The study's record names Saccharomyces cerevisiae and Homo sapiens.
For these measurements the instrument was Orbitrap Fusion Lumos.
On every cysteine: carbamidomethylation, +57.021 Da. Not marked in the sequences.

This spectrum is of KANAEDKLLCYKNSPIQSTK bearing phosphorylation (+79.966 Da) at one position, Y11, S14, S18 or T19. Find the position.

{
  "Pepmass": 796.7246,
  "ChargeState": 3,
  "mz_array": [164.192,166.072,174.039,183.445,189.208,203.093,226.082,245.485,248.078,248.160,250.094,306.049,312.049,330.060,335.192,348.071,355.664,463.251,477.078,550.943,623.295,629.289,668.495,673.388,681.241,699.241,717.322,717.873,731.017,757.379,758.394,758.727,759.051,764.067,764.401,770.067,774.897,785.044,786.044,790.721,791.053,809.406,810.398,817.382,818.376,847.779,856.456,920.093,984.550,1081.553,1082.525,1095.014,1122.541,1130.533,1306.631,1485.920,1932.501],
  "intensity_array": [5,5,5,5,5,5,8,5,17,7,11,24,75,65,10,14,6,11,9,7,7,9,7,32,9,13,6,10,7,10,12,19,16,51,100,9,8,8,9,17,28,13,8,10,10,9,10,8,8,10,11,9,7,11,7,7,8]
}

Result: site S14, KANAEDKLLCYKNS[+79.9663]PIQSTK. There is a fit between b(12)^2+ at 717.873, b(13)^2+ at 774.897 and y(9) at 1082.525 and S14, and none between b(12)^2+ at 717.873, b(13)^2+ at 774.897 and y(9) at 1082.525 and Y11. S14 accounts for y(3) at 335.192, y(4) at 463.251 and y(6) at 673.388, which S18 cannot do. Checked against y(3) at 335.192, y(4) at 463.251 and y(6) at 673.388: S14 fits, no fit for T19.

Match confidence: confident
Fragment annotation: {"248.160": "y(2)", "335.192": "y(3)", "463.251": "y(4)", "623.295": "y(10)^2+", "629.289": "b(6)", "673.388": "y(6)", "717.873": "b(12)^2+", "757.379": "b(7)", "764.067": "p-H3PO4^3+", "764.401": "p-H3PO4^3+ isotope", "774.897": "b(13)^2+", "790.721": "p-H2O^3+", "791.053": "p-NH3^3+", "809.406": "b(14)-H3PO4^2+", "856.456": "y(8)-H3PO4", "984.550": "y(9)-H3PO4", "1081.553": "y(19)-H3PO4^2+", "1082.525": "y(9)", "1095.014": "y(18)^2+", "1130.533": "y(19)^2+", "1306.631": "b(11)"}